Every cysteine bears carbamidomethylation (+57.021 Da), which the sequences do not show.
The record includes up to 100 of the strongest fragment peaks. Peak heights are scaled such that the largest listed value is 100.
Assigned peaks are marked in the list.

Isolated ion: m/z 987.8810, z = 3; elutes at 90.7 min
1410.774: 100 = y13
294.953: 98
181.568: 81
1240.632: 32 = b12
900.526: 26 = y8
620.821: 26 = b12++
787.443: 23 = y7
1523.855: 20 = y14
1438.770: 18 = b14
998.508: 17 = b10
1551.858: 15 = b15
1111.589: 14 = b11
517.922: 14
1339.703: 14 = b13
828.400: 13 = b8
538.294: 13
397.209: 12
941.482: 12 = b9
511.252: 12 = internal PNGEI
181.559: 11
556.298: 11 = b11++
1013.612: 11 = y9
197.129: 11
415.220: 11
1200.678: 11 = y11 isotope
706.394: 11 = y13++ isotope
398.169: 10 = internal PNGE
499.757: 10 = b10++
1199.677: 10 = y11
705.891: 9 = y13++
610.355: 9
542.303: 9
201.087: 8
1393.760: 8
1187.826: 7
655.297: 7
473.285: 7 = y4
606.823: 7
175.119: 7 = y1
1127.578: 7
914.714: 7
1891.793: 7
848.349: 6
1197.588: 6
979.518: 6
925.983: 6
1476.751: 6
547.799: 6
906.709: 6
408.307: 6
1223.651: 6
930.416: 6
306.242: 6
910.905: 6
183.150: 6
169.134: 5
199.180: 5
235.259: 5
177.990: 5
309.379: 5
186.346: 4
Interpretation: YGSLHGNVLGLEVVLPNGEIISNINALR
Probability correct: 0.99
Cleavages seen: 14 of 27
From protein: D-2-hydroxyglutarate--pyruvate transhydrogenase DLD3 (DLD3, P39976)
Residues: 184-211
Species: Saccharomyces cerevisiae
Measured neutral mass: 2960.621 Da

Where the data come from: The sample originates from Saccharomyces cerevisiae. Sample details: material: cells; medium: medium lacking leucine and uracil. Enzyme used for proteolysis: trypsin. These are HCD spectra acquired on Orbitrap Eclipse.